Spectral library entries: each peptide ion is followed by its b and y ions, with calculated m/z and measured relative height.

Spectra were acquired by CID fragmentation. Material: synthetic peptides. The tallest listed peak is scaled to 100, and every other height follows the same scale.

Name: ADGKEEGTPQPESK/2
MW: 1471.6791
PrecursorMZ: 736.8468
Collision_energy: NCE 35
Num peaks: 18
234.145 6 y2
372.188 2 b4
460.240 38 y4
501.230 10 b5
615.304 3 y11(2+)
630.273 12 b6
643.815 100 y12(2+)
685.352 46 y6
687.294 5 b7
701.328 4 y13(2+)
786.399 7 y7
788.342 18 b8
843.421 26 y8
972.463 21 y9
1013.453 24 b10
1101.506 25 y10
1239.549 10 b12
1326.581 3 b13

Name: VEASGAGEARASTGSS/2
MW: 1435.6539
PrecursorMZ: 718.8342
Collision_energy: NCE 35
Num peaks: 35
229.118 12 b2
300.155 8 b3
351.151 7 y4
368.683 2 y8(2+)
387.187 6 b4
438.183 13 y5
444.209 4 b5
497.233 12 y11(2+)
500.246 1 b11(2+)
509.220 31 y6
515.246 18 b6
525.744 4 y12(2+)
543.762 4 b12(2+)
569.260 10 y13(2+)
572.267 6 b7
594.286 18 b13(2+)
604.779 71 y14(2+)
622.797 20 b14(2+)
665.321 41 y7
666.313 74 b15(2+)
669.300 12 y15(2+)
701.310 61 b8
736.358 50 y8
772.347 14 b9
865.401 23 y9
922.422 100 y10
928.448 50 b10
993.460 27 y11
999.485 35 b11
1050.481 33 y12
1086.517 30 b12
1137.513 31 y13
1187.565 10 b13
1208.550 28 y14
1244.587 3 b14

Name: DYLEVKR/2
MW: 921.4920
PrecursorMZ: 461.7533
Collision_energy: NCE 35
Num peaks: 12
175.119 10 y1
279.098 37 b2
303.214 9 y2
322.708 45 y5(2+)
374.697 2 b6(2+)
392.182 10 b3
402.282 36 y3
404.240 100 y6(2+)
521.224 8 b4
531.325 82 y4
620.293 4 b5
644.409 74 y5

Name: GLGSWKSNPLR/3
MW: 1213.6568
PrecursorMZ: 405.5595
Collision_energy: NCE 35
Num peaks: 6
171.113 8 b2
315.166 1 b4
385.256 3 y3
450.756 6 y7(2+)
494.272 3 y8(2+)
522.783 100 y9(2+)

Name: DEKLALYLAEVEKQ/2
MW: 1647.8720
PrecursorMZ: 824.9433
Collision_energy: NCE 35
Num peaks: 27
275.171 11 y2
373.172 6 b3
404.214 11 y3
486.256 35 b4
503.282 16 y4
557.293 34 b5
573.806 2 b10(2+)
632.325 31 y5
670.377 59 b6
687.861 2 b12(2+)
702.909 41 y12(2+)
703.362 75 y6
751.909 16 b13(2+)
767.430 100 y13(2+)
816.446 48 y7
833.440 30 b7
946.524 44 b8
979.509 91 y8
1017.562 33 b9
1092.594 60 y9
1146.604 34 b10
1163.631 83 y10
1245.672 35 b11
1276.715 42 y11
1374.715 49 b12
1404.810 2 y12
1502.810 22 b13